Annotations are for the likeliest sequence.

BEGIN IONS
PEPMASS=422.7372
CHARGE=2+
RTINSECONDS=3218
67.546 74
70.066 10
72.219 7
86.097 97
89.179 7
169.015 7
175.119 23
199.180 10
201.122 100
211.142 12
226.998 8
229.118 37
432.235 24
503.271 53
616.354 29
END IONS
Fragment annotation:
175.119 y1 +R
432.235 y3 +AW
503.271 y4 +A
616.354 y5 +L
229.118 b2 +DL
201.122 a2
86.097 immonium L/I
Putative peptide: DLLAAWR, 98%
Calculated mass: 843.4603 Da; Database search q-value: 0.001; Protein match: ATP-dependent DNA helicase RRM3 (RRM3, P38766)

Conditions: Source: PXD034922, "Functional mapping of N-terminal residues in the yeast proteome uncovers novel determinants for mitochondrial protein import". The specimen is from Saccharomyces cerevisiae. The proteins underwent trypsin digestion. How were the spectra acquired? On Q Exactive, using HCD.